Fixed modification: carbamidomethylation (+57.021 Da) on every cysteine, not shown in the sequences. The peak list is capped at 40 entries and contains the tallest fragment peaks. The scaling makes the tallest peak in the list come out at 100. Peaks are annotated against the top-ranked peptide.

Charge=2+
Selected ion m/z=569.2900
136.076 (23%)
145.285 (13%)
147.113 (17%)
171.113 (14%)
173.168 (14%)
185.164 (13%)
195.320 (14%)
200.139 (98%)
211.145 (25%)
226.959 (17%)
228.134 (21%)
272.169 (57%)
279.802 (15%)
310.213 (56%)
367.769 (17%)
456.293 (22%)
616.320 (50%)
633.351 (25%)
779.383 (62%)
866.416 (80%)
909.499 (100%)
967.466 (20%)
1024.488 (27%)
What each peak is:
- 136.08: Imm-Y
- 171.11: b2
- 211.15: int LP
- 272.17: y2
- 456.29: y4
- 616.32: y5
- 779.38: y6
- 866.42: b8
- 967.47: y8
- 1024.49: y9
What it could be:
#1 LGTSYCALPR: 99%
Elemental formula: C49H80N14O15S; Calculated mass: 1136.5648 Da; Mass error: +0.5 ppm; Bond coverage: 6 of 9; Neutral mass: 1136.565 Da; Order not fixed by the main ion series: T3-S4, A7-L8, P9-R10

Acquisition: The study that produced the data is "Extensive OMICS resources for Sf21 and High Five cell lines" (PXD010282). Species listed for the study: Spodoptera frugiperda and Trichoplusia ni. The sample: strain: High Five; material: cells; extract: tryptic peptides, high pH reversed-phase prefractionated; method: MaxQuant Andromeda peak list, HCD FTMS. Digestion enzyme: trypsin. Peaks come from MaxQuant's processed lists, in which most multiply charged fragments are given as 1+.